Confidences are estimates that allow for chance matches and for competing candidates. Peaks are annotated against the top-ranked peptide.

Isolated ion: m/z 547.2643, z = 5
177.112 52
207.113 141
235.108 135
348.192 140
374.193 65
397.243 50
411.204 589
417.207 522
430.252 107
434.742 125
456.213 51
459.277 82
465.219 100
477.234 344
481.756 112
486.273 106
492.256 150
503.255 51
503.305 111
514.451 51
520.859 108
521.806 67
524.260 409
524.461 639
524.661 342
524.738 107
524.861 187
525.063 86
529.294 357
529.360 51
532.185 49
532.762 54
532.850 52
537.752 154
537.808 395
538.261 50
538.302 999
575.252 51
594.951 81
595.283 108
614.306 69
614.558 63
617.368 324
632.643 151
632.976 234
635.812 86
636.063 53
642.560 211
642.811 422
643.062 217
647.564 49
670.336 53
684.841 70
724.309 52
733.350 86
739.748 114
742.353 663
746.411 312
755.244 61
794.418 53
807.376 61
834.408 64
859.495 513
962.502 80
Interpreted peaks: 434.742: y8++ | 492.256: y9++ | 374.193: y10+++ | 417.207: y11+++ | 834.408: y14++ | 594.951: y15+++ | 632.643: y16+++ | 670.336: y17+++ | 524.260: y22^5 | 724.309: b6 | 684.841: b11++ | 742.353: b12++ | 524.738: b9-NH3++ | 733.350: b12-H2O++ | 524.461: y22^5 13C | 524.661: y22^5 13C2 | 524.861: y22^5 13C3 | 595.283: y15+++ 13C | 632.976: y16+++ 13C
ID: DYRMGTLIDRFDEHDGPVRGVHF (prob. 90%)
Mods: none | Molecular formula: C120H178N36O36S | Calculated mass: 2731.2925 Da | Bonds covered: 10 of 22 | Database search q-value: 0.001 | Source protein: Coatomer subunit alpha (CHLRE_13g565850v5, A0A2K3CZA0) | Residues: 37-59 | Taxon: Chlamydomonas reinhardtii | Precursor neutral mass: 2731.285 Da | Residues whose order the peaks leave open: Y2-T6, R10-F11, G16-F23

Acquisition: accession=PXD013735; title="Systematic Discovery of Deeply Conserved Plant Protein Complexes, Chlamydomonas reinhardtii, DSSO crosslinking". Species sampled: Chlamydomonas reinhardtii. Native lysate fractionated on BioSep SEC-s-4000; fractions crosslinked with 0.5 mM DSSO for 1 h, ultrafiltered, reduced/alkylated, digested with trypsin or chymotrypsin, C18 desalted; Orbitrap Fusion Lumos, 135 min data-dependent MS2 (CID) and MS3 (HCD) crosslink method. Recorded for this sample: run type: fraction series; strain: UTEX 90; material: whole-cell native extract; treatment: DSSO crosslinking (0.5 mM, 1 hour); extract: size exclusion chromatography fraction of native extract; fraction: SEC fraction 15. The protease here was chymotrypsin. The mass spectrometer used was Orbitrap Fusion Lumos, with CID as the fragmentation method.